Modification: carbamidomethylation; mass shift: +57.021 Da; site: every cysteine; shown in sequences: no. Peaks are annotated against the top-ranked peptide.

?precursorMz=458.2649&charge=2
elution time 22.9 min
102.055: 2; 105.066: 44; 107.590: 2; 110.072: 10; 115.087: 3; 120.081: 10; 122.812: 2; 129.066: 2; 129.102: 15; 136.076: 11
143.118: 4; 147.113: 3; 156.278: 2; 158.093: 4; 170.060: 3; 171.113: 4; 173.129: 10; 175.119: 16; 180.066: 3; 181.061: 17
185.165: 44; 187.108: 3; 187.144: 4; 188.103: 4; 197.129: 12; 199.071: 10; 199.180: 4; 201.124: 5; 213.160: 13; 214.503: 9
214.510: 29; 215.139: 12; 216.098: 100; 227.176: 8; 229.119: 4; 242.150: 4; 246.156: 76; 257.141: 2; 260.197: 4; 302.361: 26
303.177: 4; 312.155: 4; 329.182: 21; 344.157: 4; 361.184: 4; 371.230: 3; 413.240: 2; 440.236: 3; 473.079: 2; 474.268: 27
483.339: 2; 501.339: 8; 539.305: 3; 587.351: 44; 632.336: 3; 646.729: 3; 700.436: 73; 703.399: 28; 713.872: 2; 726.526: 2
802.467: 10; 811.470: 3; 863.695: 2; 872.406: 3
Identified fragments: y1-NH3 at 158.093; y1 at 175.119; a2 at 188.103; b2-NH3 at 199.071; LI-CO internal at 199.180; ID-CO internal at 201.124; b2 at 216.098; LI internal at 227.176; ID internal at 229.119; QL internal at 242.150; y2 at 246.156; b3-NH3 at 312.155; b3 at 329.182; y3-NH3 at 344.157; y3 at 361.184; IIDA internal at 413.240; y4 at 474.268; y5 at 587.351; y6 at 700.436; y7-NH3 at 811.470
Potential peptides:
  SQLIIDAR: 90%
Chemical formula: C39H70N12O13 | Error: -3.6 ppm | Cleavages seen: 6 of 7 | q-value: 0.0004 | Order not fixed by the main ion series: S1-Q2

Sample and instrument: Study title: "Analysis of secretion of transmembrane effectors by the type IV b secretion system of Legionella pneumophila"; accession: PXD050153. Biological source: Legionella pneumophila. The peptides come from proteins digested with trypsin. MS/MS on Q Exactive, fragmentation by HCD.